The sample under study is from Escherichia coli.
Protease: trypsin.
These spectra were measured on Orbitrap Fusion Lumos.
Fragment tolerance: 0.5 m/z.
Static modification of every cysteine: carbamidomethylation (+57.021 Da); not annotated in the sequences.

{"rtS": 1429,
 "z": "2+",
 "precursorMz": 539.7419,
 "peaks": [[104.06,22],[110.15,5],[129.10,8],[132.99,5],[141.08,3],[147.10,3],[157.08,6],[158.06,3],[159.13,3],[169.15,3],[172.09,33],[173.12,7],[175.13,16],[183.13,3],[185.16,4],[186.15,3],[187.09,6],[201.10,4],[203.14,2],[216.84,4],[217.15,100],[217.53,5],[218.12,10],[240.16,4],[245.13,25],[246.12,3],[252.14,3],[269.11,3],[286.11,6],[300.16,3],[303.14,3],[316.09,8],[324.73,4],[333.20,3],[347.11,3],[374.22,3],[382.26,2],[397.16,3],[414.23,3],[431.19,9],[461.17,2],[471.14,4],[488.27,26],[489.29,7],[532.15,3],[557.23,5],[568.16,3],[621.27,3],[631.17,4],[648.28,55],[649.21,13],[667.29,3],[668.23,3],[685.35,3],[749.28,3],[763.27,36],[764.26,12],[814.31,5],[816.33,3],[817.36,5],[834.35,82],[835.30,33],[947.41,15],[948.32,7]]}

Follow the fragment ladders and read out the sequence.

The neutral mass is 1077.469 Da for the 2+ precursor at m/z 539.7419.

y ions: C-terminus first, starting mass water plus a proton (19.018):
y1 175.13: +156.11 = R
y2 303.14: +128.01 = K/Q
y3 374.22: +71.08 = A
y ion 488.27: +114.05 = a mass that would fit N, or G + G
y ion 648.28: +160.01 = C(+57.02)
y ion 763.27: +114.99 = D
y ion 834.35: +71.08 = A
y ion 947.41: +113.06 = L/I
Spacing between the final y ion and MH+: 131.07 = M

b ions read from the N-terminal end; the starting point is a proton (1.007):
b2 245.13: +244.12 = possibly D + E, or F + P, or L/I + M, or M(+15.99) + P
b3 316.09: +70.96 = A

Reading, N- to C-terminus: MLADC(114.05 Da)A(K/Q)R (unresolved stretches are given as masses). I and L are not distinguished.

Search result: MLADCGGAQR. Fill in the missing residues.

114.05 = GG (calculated 114.043)
Total: 1077.470 Da calculated, 1077.469 Da from the precursor.

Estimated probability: 99%
Ion assignments: y(1)-H2O 157.08 | y(1) 175.13 | a(2) 217.15 | b(2) 245.13 | y(2)-NH3 286.11 | y(2) 303.14 | b(3) 316.09 | y(3) 374.22 | b(4) or y(4) 431.19 | y(5) 488.27 | y(5) isotope 489.29 | y(6) 648.28 | y(6) isotope 649.21 | y(7) 763.27 | y(7) isotope 764.26 | y(8)-H2O 816.33 | y(8)-NH3 817.36 | y(8) 834.35 | y(8) isotope 835.30 | y(9) 947.41 | y(9) isotope 948.32